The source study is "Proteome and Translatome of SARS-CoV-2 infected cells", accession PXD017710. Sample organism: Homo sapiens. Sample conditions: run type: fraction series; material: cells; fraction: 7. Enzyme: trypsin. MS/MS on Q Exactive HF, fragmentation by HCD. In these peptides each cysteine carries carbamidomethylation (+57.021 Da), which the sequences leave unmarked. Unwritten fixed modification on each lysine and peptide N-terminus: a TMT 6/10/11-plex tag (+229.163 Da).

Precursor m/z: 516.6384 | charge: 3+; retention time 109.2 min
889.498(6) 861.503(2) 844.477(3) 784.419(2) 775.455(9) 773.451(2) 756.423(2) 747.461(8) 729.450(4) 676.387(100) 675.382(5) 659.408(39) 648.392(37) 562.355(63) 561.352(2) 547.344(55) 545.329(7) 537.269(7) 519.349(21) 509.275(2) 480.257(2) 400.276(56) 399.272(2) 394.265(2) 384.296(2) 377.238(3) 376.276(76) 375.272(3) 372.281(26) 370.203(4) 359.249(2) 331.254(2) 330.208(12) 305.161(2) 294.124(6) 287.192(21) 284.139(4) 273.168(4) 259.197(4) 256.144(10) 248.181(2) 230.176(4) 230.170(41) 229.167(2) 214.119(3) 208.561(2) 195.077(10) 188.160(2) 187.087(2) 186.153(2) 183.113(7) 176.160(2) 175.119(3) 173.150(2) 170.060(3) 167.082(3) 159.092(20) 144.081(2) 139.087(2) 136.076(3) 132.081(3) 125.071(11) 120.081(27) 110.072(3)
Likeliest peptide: GLFEVNPWK, probability 0.99
Modified residues: only the fixed ones; Molecular formula: C69[13C]8H116N14[15N]2O17; Matched intensity: 84%; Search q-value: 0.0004
Marked peaks:
889.498(6)[b(6)] 861.503(2)[a(6)] 844.477(3)[unassigned] 784.419(2)[unassigned] 775.455(9)[b(5)] 773.451(2)[y(4)] 756.423(2)[y(4)-NH3] 747.461(8)[a(5)] 729.450(4)[unassigned] 676.387(100)[b(4)] 675.382(5)[unassigned] 659.408(39)[y(3)] 648.392(37)[a(4)] 562.355(63)[y(2)] 561.352(2)[unassigned] 547.344(55)[b(3)] 545.329(7)[y(2)-NH3] 537.269(7)[unassigned] 519.349(21)[a(3)] 509.275(2)[unassigned] 480.257(2)[unassigned] 400.276(56)[b(2)] 399.272(2)[unassigned] 394.265(2)[unassigned] 384.296(2)[unassigned] 377.238(3)[unassigned] 376.276(76)[y(1)] 375.272(3)[unassigned] 372.281(26)[a(2)] 370.203(4)[unassigned] 359.249(2)[y(1)-NH3] 331.254(2)[unassigned] 330.208(12)[y(3)(2+)] 305.161(2)[unassigned] 294.124(6)[unassigned] 287.192(21)[b(1)] 284.139(4)[int PW] 273.168(4)[y(2)-NH3(2+)] 259.197(4)[a(1)] 256.144(10)[int PW-CO] 248.181(2)[unassigned] 230.176(4)[unassigned] 230.170(41)[whole tag] 229.167(2)[unassigned] 214.119(3)[int VN] 208.561(2)[unassigned] 195.077(10)[unassigned] 188.160(2)[unassigned] 187.087(2)[unassigned] 186.153(2)[unassigned] 183.113(7)[unassigned] 176.160(2)[unassigned] 175.119(3)[unassigned] 173.150(2)[unassigned] 170.060(3)[unassigned] 167.082(3)[unassigned] 159.092(20)[immonium W] 144.081(2)[unassigned] 139.087(2)[unassigned] 136.076(3)[unassigned] 132.081(3)[unassigned] 125.071(11)[unassigned] 120.081(27)[immonium F] 110.072(3)[unassigned]